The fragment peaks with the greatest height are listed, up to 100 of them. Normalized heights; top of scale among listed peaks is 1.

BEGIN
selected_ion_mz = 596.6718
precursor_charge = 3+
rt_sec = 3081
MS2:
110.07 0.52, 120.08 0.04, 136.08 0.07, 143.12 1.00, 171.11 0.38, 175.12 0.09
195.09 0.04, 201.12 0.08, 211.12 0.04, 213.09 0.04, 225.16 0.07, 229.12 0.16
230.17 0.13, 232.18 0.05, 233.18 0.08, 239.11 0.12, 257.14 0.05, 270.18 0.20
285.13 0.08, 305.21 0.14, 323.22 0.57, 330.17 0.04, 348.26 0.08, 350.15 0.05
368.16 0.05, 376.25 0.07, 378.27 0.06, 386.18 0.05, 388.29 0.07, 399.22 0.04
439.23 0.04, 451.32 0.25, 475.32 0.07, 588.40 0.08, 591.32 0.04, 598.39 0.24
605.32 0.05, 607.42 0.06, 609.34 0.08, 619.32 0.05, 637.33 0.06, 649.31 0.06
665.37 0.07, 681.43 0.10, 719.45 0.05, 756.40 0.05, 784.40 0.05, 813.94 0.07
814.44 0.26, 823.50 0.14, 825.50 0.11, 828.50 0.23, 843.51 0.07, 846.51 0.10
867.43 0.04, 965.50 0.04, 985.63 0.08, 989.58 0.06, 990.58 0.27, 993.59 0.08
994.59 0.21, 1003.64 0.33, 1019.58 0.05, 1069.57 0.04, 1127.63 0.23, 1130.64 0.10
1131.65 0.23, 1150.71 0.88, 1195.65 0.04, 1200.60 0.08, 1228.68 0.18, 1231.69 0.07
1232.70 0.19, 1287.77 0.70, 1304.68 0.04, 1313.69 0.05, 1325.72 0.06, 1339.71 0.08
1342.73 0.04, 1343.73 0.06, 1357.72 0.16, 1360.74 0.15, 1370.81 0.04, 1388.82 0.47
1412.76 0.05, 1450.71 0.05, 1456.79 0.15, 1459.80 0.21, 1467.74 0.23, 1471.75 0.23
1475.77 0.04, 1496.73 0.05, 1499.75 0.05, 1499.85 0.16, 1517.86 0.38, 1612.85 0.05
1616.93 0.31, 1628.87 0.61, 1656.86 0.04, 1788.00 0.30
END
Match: (tmtpro)-AVLMMDSEK(tmtpro)R - good
Modified residues: a TMTpro tag on the N-terminus and a TMTpro tag on K9 | Chemical formula: C64[13C]14H136N16[15N]4O22S2 | Mass error: +0.3 ppm | Share of listed intensity explained: 9% | Cleavages seen: 7 of 9 | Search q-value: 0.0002 | Order not fixed by the main ion series: M5-D6, S7-E8
Ions assigned: {"175.12": "y1", "607.42": "y2", "823.50": "y4", "1069.57": "y6", "1200.60": "y7", "1313.69": "y8", "1412.76": "y9", "376.25": "b1", "475.32": "b2", "588.40": "b3", "719.45": "b4", "348.26": "a1", "1788.00": "prec", "305.21": "cleaved tag"}

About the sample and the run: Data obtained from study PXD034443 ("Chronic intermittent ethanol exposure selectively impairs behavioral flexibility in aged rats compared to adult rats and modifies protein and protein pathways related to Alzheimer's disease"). The material is from Rattus norvegicus. enzyme=trypsin. MS instrument: Q Exactive HF.